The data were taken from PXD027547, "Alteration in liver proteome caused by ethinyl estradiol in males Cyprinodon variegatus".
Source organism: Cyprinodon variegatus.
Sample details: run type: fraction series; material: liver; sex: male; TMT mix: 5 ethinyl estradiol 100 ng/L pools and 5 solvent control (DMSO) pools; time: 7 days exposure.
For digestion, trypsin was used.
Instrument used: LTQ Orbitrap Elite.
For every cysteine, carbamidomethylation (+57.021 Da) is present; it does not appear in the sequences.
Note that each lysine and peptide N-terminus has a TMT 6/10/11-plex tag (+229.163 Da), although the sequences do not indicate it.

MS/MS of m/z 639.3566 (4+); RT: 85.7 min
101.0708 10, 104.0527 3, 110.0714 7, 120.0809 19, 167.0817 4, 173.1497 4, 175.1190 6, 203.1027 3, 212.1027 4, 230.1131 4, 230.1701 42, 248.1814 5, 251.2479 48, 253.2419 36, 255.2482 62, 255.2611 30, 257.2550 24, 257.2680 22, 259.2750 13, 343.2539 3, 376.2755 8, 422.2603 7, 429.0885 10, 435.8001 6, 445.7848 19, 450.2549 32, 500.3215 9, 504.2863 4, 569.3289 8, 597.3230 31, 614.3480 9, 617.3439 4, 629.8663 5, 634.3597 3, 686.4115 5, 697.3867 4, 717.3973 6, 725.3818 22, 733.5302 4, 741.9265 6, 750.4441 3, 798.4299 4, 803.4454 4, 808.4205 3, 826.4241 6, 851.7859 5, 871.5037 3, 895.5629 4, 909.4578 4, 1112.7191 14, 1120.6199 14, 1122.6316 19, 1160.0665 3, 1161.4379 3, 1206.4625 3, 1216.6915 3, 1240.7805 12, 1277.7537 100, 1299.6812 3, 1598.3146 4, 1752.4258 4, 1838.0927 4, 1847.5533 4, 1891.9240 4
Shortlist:
1. GYFQTTQQMQIEHKK [very high]
Modifications: only the fixed ones | Molecular formula: C106[13C]12H187N26[15N]3O31S | Matched intensity: 34% | Cleavages seen: 12 of 14 | Order not fixed by the main ion series: G1-Y2, T6-Q7
Peak assignments: {"imm(Q)": 101.07, "imm(M)": 104.05, "imm(H)": 110.07, "imm(F)": 120.08, "tag ion": 230.17, "y_1+": 376.28, "a_2+": 422.26, "y_3++": 435.80, "b_2+": 450.25, "y_4++": 500.32, "a_3+": 569.33, "b_3+": 597.32, "y_7++": 686.41, "a_4+": 697.39, "b_4+": 725.38, "y_2+": 733.53, "y_8-NH3++": 741.93, "y_8++": 750.44, "a_5+": 798.43, "b_5-H2O+": 808.42, "b_5+": 826.42, "b_6-H2O+": 909.46, "y_5+": 1112.72, "y_6+": 1240.78}